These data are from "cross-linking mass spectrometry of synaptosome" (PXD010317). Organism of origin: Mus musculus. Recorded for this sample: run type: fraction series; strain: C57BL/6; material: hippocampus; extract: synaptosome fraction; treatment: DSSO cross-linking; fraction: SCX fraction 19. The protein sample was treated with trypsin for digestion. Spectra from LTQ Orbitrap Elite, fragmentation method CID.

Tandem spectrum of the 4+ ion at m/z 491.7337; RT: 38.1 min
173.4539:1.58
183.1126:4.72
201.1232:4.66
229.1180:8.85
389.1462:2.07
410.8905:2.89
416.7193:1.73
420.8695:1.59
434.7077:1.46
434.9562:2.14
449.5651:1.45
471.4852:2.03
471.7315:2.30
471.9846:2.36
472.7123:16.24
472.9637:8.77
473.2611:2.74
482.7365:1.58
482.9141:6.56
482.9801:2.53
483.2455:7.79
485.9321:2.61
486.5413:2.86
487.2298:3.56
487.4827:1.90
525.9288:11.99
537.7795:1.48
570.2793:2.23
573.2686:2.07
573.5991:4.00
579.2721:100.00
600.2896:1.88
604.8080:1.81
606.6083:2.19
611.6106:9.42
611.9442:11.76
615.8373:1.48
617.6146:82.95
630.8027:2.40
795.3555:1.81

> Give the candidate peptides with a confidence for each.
{"LDC(cam)ETDREISRQQGEK": "high, 99%"}

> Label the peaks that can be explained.
579.2721	y14³⁺
617.6146	y15³⁺
525.9288	y13³⁺
229.1180	b2
483.2455	y12³⁺ iso1
482.9141	y12³⁺
201.1232	a2
487.2298	p-H2O⁴⁺
410.8905	y10³⁺
473.2611	y8²⁺
606.6083	b15³⁺
434.9562	y14⁴⁺ iso1
389.1462	b3
487.4827	p-NH3⁴⁺
416.7193	y7²⁺
615.8373	y10²⁺
537.7795	y9²⁺
434.7077	y14⁴⁺